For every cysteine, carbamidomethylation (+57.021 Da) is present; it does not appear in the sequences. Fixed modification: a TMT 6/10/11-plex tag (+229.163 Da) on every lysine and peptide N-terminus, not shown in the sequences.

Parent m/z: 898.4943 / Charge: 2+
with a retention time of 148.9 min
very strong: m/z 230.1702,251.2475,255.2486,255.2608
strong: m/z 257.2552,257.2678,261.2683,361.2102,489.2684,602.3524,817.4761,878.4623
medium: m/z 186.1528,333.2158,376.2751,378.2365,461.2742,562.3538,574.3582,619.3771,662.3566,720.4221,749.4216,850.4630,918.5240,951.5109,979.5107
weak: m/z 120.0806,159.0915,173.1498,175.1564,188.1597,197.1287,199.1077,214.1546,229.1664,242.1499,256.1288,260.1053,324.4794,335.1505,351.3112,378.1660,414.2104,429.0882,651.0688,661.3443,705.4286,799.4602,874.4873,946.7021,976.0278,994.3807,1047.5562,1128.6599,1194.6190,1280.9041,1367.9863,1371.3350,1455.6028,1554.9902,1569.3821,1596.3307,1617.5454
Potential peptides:
1. MQLFETPTGWK (confidence 0.99)
Mods: only the fixed ones; Elemental formula: C78[13C]8H132N16[15N]2O21S; Theoretical neutral mass: 1794.9744 Da; Share of listed intensity explained: 50%; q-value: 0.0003; Measured neutral mass: 1794.974 Da; Residues the ladder does not order: none
Explained peaks: tag ion = 230.1702, b2 = 489.2684, y5 = 817.4761, b1 = 361.2102, b5 = 878.4623, b3 = 602.3524, b4 = 749.4216, y3 = 619.3771, y1 = 376.2751, a1 = 333.2158, b6 = 979.5107, a3 = 574.3582, y2 = 562.3538, y4 = 720.4221, y6 = 918.5240, a2 = 461.2742, a6 = 951.5109, a5 = 850.4630, immonium F = 120.0806, y7 = 1047.5562, y5-18 = 799.4602, immonium W = 159.0915, int FET = 378.1660, int PTG = 256.1288

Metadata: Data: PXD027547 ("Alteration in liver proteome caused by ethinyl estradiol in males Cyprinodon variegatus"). The sample under study is from Cyprinodon variegatus. Conditions of this sample: run type: fraction series; material: liver; sex: male; TMT mix: 5 ethinyl estradiol 100 ng/L pools and 5 solvent control (DMSO) pools; time: 7 days exposure. Proteolysis was carried out with trypsin. Instrument for these spectra: LTQ Orbitrap Elite.